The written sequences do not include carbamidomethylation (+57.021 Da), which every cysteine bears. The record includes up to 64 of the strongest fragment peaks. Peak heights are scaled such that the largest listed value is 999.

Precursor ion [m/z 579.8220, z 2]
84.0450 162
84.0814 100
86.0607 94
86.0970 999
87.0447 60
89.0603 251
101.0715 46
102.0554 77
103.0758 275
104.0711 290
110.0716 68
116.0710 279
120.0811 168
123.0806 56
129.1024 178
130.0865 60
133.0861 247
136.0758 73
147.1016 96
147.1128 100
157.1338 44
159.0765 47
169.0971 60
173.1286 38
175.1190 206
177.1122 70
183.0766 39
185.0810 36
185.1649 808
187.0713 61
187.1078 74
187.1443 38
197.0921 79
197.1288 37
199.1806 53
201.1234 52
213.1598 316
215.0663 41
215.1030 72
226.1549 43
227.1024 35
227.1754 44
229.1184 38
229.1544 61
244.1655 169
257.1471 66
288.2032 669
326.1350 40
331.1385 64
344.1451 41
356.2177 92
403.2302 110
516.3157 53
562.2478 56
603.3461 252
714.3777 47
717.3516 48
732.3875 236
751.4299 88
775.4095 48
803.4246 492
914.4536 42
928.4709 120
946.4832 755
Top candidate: VIE(+14.02)AESLDLR
Confidence in the match: strong, 90%
Other possibilities: none
Chemical formula: C50H87N13O18 | Theoretical neutral mass: 1157.6292 Da | Precursor error: +0.2 ppm | Order not fixed by the main ion series: V1-I2
What each peak is:
86.0970 imm L/I
185.1649 a2
946.4832 y8
288.2032 y2
803.4246 y7
213.1598 b2
603.3461 y5
732.3875 y6
175.1190 y1
84.0450 imm E-H2O
928.4709 y8-H2O
403.2302 y3
356.2177 b3
197.0921 int. E(+14.02)A-H2O
102.0554 imm E
187.1078 int. E(+14.02)A-CO
215.1030 int. E(+14.02)A
257.1471 int. IE(+14.02)
229.1544 int. IE(+14.02)-CO
516.3157 y4
201.1234 int. SL
714.3777 y6-H2O
344.1451 int. E(+14.02)AE
326.1350 int. E(+14.02)AE-H2O
173.1286 int. SL-CO
229.1184 int. LD

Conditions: Peptides were produced with trypsin as the protease. Data acquired on Q Exactive. The peak lists were processed by MaxQuant, which moves fragments of known charge to their 1+ m/z.